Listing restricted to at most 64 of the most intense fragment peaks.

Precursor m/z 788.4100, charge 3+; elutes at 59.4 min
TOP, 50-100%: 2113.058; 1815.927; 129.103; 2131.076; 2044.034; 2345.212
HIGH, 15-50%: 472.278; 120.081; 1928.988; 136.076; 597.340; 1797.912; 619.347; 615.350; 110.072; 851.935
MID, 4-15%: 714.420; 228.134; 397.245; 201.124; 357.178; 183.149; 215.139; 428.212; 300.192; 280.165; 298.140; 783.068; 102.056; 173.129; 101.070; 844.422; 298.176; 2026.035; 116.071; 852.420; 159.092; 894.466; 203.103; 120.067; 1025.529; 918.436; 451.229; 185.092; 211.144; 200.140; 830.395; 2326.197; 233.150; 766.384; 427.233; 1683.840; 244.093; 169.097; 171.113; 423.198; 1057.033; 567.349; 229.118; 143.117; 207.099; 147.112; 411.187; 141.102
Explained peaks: 120.067 is y1, 233.150 is y2, 228.134 is b2, 357.178 is b3, 428.212 is b4, 851.935 is b16^2+, 1815.927 is b17, 1928.988 is b18, 2044.034 is b19, 2131.076 is b20, 102.056 is y1-18, 215.139 is y2-18, 411.187 is b4-17, 1797.912 is b17-18, 2026.035 is b19-18, 2113.058 is b20-18, 1057.033 is b20-18^2+, 200.140 is a2, 173.129 is int(SL-28), 185.092 is int(PS), 201.124 is int(SL), 229.118 is int(ID), 244.093 is int(NE)
Match: LNEAKPSTIATSMRDSLIDSLT (prob. 90%)
Elemental formula: C99H171N27O37S
Mass error: +1.3 ppm
Explained intensity: 48%
Bonds covered: 9 of 21
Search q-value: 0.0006
Source protein: Eukaryotic translation initiation factor 6 (Eif6, O55135)
Residues: 224-245
Protein's organism: Mus musculus
Measured neutral mass: 2362.208 Da

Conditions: The sample under study is from Mus musculus. Protein cleavage by trypsin. The peptides were measured on Q Exactive.